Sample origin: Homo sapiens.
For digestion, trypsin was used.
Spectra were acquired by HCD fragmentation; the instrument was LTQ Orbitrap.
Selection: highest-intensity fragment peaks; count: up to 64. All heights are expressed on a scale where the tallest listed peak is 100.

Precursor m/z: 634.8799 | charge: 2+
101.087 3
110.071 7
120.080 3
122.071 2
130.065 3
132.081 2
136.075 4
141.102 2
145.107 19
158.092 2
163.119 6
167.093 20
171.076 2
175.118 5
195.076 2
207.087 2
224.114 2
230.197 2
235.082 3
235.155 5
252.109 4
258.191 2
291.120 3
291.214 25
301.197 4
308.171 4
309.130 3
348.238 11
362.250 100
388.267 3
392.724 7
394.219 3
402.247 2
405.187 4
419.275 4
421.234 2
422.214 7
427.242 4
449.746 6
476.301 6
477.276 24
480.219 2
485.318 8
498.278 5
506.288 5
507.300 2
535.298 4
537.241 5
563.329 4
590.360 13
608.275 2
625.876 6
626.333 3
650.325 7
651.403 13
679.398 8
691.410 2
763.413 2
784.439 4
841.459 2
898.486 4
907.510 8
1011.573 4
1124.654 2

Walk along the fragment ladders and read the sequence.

A precursor at m/z 634.8799 with charge 2+ means a neutral mass of 1267.745 Da.

For the y series, read from the C-terminus and start from water plus a proton (19.018):
y1 291.214: +272.196 = K(+144.10)
y2 362.250: +71.036 = A
y3 477.276: +115.026 = D
y4 590.360: +113.084 = L/I
y5 784.439: +194.079 = H(+57.02)
y6 841.459: +57.020 = G
y7 898.486: +57.027 = G
y8 1011.573: +113.087 = L/I
Difference between MH+ and the last y ion: 257.18 = L/I with the terminal +144.10

The b series is read from the N-terminus and starts from a proton (1.007):
b1 258.191: +257.184 = L/I with the terminal +144.10
b(n) 485.318: +227.127 = a gap, perhaps A + R, or L/I + N, or Q + V
b(n) 679.398: +194.080 = H(+57.02)
b(n) 907.510: +228.112 = a gap, perhaps D + L/I, or E + V, or M + P
What is left from the last b ion to MH+ less water: 343.23 = a gap, perhaps A + K(+144.10)

The matched sequence, [iTRAQ4plex]-ILGGH[Carbamidomethyl]LDAK[iTRAQ4plex], has a theoretical mass of 1267.749 Da. Note that the steps do not separate L from I.

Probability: 0.90
Labelled peaks: 291.214 = y1, 362.250 = y2, 477.276 = y3, 590.360 = y4, 784.439 = y5, 392.724 = y5++, 841.459 = y6, 421.234 = y6++, 898.486 = y7, 449.746 = y7++, 1011.573 = y8, 506.288 = y8++, 258.191 = b1, 485.318 = b4, 679.398 = b5, 907.510 = b7, 230.197 = a1, 651.403 = a5, 625.876 = precursor-H2O++, 224.114 = int(GH[Carbamidomethyl]-CO), 252.109 = int(GH[Carbamidomethyl]), 308.171 = int(H[Carbamidomethyl]L), 309.130 = int(GGH[Carbamidomethyl]), 422.214 = int(LGGH[Carbamidomethyl]), 480.219 = int(GH[Carbamidomethyl]LD), 110.071 = imm. H, 145.107 = whole tag